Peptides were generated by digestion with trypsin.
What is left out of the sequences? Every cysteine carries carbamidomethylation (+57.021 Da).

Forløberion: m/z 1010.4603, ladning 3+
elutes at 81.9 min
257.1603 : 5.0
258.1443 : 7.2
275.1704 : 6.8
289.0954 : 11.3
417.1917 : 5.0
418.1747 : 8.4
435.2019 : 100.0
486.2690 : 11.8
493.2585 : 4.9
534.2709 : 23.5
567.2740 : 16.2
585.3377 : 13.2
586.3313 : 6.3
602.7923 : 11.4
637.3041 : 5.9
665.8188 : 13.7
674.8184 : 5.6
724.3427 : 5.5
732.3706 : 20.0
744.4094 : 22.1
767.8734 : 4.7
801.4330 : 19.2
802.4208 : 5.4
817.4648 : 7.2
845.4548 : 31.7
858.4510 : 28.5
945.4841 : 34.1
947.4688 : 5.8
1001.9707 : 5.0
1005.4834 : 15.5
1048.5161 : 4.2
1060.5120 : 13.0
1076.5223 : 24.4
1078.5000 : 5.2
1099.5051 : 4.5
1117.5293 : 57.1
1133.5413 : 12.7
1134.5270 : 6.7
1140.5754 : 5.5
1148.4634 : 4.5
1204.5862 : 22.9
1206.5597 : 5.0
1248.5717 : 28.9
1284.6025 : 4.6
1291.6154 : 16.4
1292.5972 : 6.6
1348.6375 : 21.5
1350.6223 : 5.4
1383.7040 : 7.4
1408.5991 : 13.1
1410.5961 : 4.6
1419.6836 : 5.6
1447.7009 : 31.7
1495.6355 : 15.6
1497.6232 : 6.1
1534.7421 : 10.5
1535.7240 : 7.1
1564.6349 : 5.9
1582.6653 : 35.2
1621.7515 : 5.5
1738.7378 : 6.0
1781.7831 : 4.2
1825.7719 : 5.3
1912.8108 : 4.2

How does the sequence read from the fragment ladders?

The precursor m/z of 1010.4603 at charge 3+ translates to a neutral mass of 3028.359 Da.

We read the y series from the C-terminus, starting from water plus a proton (19.018):
y2 275.1704: +256.1526 = possibly K + Q
y3 435.2019: +160.0315 = C(+57.02)
y4 534.2709: +99.0690 = V
y6 744.4094: +210.1385 = possibly L/I + P
y7 801.4330: +57.0236 = G
y8 858.4510: +57.0180 = G
y9 945.4841: +87.0331 = S
y10 1060.5120: +115.0279 = D
y11 1117.5293: +57.0173 = G
y12 1248.5717: +131.0424 = M
y13 1408.5991: +160.0274 = C(+57.02)
y14 1495.6355: +87.0364 = S
y15 1582.6653: +87.0298 = S
y17 1738.7378: +156.0725 = possibly G + V
y18 1825.7719: +87.0341 = S
Remainder from the last y ion to MH+: 1203.59 = residues not identified by this step

Reading from the N-terminal end, the b series starts at a proton (1.007):
b ion 486.2690: +485.2617 = residues not identified by this step
b ion 585.3377: +99.0687 = V
b ion 732.3706: +147.0329 = M(+15.99)
b ion 845.4548: +113.0842 = L/I
b ion 1005.4834: +160.0286 = C(+57.02)
b ion 1076.5223: +71.0389 = A
b ion 1133.5413: +57.0190 = G
b ion 1204.5862: +71.0449 = A
b ion 1291.6154: +87.0292 = S
b ion 1348.6375: +57.0221 = G
b ion 1447.7009: +99.0634 = V
b ion 1534.7421: +87.0412 = S

Sequence with mass gaps: [gap 485.2617]VM(+15.99)LCAGASGVSSCMGDSGG[gap 210.1385]VC[gap 256.1526]. Leu and Ile weigh the same, so both are written L.

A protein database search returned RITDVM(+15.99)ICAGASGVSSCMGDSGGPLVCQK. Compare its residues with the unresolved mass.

Gap 485.2617 -> RITD (485.260)
Gap 210.1385 -> PL (210.137)
Gap 256.1526 -> QK (256.154)
Whole peptide: calculated 3028.354 Da, measured 3028.359.

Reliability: 99%
Ions assigned:
435.2019	y3
1117.5293	y11
1582.6653	y15
945.4841	y9
845.4548	b7
1447.7009	b14
1248.5717	y12
858.4510	y8
1076.5223	b9
534.2709	y4
1204.5862	b11
744.4094	y6
1348.6375	b13
732.3706	b6
801.4330	y7
1291.6154	b12
567.2740	b10++
1495.6355	y14
1005.4834	b8
665.8188	b13-H2O++
585.3377	b5
1408.5991	y13
1060.5120	y10
1133.5413	b10
486.2690	b4
602.7923	b11++
289.0954	CQ internal
1534.7421	b15
418.1747	y3-NH3
1383.7040	b14-CH4SO
258.1443	y2-NH3
817.4648	a7
275.1704	y2
1738.7378	y17
1564.6349	y15-H2O
637.3041	b12-H2O++
674.8184	b13++
1140.5754	b11-CH4SO
724.3427	b14++
1621.7515	b16
1825.7719	y18
257.1603	y2-H2O
417.1917	y3-H2O
767.8734	b15++
1099.5051	y11-H2O
1781.7831	b17
1912.8108	b18